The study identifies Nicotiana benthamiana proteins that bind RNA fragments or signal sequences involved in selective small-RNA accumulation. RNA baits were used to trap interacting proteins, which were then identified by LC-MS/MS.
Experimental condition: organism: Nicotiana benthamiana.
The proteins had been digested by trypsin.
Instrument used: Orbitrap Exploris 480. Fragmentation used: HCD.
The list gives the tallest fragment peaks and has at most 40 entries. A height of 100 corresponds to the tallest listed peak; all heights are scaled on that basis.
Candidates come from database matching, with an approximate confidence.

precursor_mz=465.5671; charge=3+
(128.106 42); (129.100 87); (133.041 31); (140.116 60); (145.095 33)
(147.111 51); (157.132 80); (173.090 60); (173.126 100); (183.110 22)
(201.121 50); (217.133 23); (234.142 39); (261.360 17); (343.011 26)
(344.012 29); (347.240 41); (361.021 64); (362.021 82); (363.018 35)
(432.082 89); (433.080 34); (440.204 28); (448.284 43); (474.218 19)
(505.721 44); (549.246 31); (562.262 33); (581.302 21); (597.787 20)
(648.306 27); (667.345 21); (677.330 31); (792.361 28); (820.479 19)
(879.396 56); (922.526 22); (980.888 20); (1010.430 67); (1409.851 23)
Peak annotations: 173.126 a(2) | 129.100 y(1)-18 | 1010.430 y(9) | 173.090 y(3)-18(2+) | 879.396 y(8) | 147.111 y(1) | 201.121 b(2) | 505.721 y(9)(2+) | 234.142 y(2) | 562.262 y(10)(2+) | 549.246 y(5) | 440.204 y(8)(2+) | 792.361 y(7) | 648.306 y(12)(2+) | 183.110 b(2)-18 | 474.218 y(4)-18
Shortlist:
1. VTAIMSDKGEESK (0.99)
PTMs: none
Error: +2.6 ppm
Explained intensity: 45%
Measured neutral mass: 1393.679 Da
Order taken from the database: D7-K8, G9-E11